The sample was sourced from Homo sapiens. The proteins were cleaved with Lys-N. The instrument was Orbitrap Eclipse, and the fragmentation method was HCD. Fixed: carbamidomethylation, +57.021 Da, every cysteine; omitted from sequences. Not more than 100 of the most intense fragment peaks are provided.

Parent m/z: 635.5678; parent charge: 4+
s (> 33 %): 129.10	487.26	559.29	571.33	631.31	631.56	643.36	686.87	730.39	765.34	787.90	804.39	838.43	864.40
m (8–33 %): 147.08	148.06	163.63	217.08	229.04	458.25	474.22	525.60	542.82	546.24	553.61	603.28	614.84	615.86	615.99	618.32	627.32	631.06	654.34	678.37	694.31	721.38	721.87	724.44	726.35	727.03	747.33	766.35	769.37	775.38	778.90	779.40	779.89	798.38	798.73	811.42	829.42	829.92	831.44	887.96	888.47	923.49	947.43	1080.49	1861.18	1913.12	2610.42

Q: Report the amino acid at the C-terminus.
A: S = serine.

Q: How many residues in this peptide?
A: It has 25 residues.

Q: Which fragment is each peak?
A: 542.82 is y10++ | 571.33 is y11++ +G | 614.84 is y12++ +S | 643.36 is y13++ +G | 686.87 is y14++ +S | 458.25 is y14+++ | 730.39 is y15++ +S | 487.26 is y15+++ | 787.90 is y16++ +D | 525.60 is y16+++ | 838.43 is y17++ +T | 559.29 is y17+++ | 887.96 is y18++ +V | 923.49 is y19++ +A | 615.99 is y19+++ | 654.34 is y20+++ +D | 726.35 is y22+++ +SE | 775.38 is y23+++ +F | 804.39 is y24+++ +S | 694.31 is b6 | 765.34 is b7 +A | 864.40 is b8 +V | 1080.49 is b10 +TD | 721.38 is y15-H2O++ | 721.87 is y15-NH3++ | 778.90 is y16-H2O++ | 779.40 is y16-NH3++ | 829.42 is y17-H2O++ | 829.92 is y17-NH3++ | 747.33 is b7-H2O | 474.22 is b9-H2O++ | 631.06 is precursor-H2O++++ | 631.31 is precursor-NH3++++ | 217.08 is internal-SE | 631.56 is precursor-NH3++++ isotope

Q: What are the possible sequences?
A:
1) KSFSEDAVTDSSGSGTLPRARGRAS (confidence 0.99)

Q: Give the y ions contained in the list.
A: y10, y11, y12, y13, y14, y15, y16, y17, y18, y19, y20, y22, y23 and y24.